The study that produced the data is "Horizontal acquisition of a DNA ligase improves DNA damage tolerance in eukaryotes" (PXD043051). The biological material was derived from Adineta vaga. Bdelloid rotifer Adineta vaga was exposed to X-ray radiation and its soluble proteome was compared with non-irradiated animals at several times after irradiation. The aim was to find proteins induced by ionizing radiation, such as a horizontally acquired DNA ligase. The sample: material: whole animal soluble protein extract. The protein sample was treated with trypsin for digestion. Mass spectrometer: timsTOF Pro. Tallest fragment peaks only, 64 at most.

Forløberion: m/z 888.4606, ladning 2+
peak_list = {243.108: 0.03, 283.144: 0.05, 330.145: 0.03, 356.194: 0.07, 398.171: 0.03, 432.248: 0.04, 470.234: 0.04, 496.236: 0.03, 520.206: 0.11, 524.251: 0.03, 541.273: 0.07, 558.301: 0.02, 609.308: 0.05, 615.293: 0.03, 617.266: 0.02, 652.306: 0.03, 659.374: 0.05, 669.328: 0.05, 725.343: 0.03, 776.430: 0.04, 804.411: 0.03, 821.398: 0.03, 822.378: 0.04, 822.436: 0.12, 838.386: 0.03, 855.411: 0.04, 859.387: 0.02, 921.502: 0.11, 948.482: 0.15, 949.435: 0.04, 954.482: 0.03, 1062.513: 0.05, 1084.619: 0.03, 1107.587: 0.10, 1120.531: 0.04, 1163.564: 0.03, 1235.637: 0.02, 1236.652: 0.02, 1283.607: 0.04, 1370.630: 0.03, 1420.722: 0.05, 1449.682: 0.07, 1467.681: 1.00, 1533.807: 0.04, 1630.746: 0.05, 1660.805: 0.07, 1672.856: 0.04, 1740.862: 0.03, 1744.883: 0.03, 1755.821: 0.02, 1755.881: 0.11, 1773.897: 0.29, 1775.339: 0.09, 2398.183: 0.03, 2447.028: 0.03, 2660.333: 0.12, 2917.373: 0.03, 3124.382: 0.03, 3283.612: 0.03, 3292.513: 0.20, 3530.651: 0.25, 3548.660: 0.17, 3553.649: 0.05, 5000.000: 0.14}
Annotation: 243.108 [b2], 356.194 [b3], 432.248 [y4], 470.234 [b4], 524.251 [b5-NH3], 541.273 [b5], 652.306 [b6-NH3], 659.374 [y6], 669.328 [b6], 822.436 [y7], 838.386 [b7-NH3], 855.411 [b7], 921.502 [y8], 954.482 [b8], 1107.587 [y9], 1235.637 [y10], 1420.722 [y12], 1533.807 [y13]
Peptide: NQLNAQWVYNIIDGK, high
Elemental formula: C80H122N22O24; Precursor error: +3.6 ppm; Explained intensity: 20%; Cleavages seen: 9 of 14; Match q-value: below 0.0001; Precursor neutral mass: 1774.907 Da; Residues the ladder does not order: N1-Q2, N10-I11, I12-K15